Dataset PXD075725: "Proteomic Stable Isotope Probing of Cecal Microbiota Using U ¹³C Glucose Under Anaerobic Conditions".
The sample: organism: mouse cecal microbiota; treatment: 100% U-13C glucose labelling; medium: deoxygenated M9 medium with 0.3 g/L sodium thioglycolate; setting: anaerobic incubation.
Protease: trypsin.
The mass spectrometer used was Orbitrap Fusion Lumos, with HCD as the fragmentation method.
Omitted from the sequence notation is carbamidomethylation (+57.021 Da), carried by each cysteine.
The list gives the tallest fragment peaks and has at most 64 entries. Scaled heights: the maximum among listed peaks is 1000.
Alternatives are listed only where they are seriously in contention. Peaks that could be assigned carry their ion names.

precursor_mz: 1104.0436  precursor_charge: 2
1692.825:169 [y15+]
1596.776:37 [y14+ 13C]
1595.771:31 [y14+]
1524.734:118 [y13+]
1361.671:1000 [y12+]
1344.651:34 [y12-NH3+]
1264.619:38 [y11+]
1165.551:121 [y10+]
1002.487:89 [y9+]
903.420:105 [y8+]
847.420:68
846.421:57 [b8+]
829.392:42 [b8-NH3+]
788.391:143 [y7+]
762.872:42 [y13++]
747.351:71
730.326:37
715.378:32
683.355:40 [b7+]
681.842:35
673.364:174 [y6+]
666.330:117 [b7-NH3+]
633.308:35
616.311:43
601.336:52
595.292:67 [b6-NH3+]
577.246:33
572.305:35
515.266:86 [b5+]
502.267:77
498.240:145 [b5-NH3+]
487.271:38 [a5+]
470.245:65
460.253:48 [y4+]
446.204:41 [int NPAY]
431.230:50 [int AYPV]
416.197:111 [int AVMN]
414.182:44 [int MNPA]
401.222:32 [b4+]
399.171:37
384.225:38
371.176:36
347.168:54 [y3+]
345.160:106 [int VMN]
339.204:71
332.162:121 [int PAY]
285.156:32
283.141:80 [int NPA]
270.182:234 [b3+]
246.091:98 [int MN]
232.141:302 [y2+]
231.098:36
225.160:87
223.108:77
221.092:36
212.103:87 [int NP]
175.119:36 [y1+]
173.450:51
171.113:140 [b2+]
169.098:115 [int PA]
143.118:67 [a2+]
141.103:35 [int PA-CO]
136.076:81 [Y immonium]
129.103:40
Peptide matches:
1) VAVMNPAYPVYVDDNVIDGR (99%)
PTMs: none | Chemical formula: C98H151N25O31S | Monoisotopic mass: 2206.0729 Da | Explained intensity: 80% | Bonds covered: 17 of 19 | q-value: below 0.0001